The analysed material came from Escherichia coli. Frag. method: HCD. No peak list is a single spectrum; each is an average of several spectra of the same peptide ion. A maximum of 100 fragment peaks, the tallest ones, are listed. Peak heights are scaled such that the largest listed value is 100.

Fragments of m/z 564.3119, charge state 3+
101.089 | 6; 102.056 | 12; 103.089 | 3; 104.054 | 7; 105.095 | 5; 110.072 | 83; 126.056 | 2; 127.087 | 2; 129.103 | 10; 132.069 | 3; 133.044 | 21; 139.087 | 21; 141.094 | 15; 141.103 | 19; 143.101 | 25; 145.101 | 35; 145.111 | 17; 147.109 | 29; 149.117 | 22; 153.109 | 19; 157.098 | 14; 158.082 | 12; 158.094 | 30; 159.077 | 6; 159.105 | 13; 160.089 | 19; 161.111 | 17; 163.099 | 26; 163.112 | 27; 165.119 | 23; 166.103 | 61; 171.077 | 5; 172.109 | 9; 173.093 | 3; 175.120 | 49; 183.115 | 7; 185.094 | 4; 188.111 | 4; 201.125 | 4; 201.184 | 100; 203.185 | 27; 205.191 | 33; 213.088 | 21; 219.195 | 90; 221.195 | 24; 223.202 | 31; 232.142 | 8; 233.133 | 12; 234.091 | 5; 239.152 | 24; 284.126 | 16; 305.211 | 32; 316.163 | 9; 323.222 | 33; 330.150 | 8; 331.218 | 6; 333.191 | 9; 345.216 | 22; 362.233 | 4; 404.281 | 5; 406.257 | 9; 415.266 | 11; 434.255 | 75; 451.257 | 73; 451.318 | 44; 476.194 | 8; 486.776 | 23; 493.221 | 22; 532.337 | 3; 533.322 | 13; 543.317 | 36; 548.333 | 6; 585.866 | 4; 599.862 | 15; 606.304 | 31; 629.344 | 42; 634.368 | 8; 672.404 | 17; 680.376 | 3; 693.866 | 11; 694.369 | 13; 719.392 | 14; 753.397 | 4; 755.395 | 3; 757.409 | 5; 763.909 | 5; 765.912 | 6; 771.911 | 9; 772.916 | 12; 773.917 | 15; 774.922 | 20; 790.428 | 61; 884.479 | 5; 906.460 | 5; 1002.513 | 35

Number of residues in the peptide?
12 residues in total.

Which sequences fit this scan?
* (itraq8)-EVRPDAIIC(cam)TGR, probability 0.99

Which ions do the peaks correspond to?
  102.056 E immonium
  133.044 C(cam) immonium
  158.094 y1-NH3
  175.120 y1
  232.142 y2
  284.126 int. PDA
  305.211 whole tag
  316.163 y3-NH3
  333.191 y3
  345.216 b3^2+
  406.257 a1
  434.255 b1
  451.257 b5^2+
  476.194 y4-NH3
  486.776 b6^2+
  493.221 y4
  533.322 b2
  543.317 b7^2+
  599.862 b8^2+
  606.304 y5
  629.344 y11^2+
  672.404 b3-NH3
  719.392 y6
  790.428 y7
  884.479 b5-NH3
  1002.513 y9

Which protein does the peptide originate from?
NADP-dependent malic enzyme (maeB, P76558), residues 300 to 311.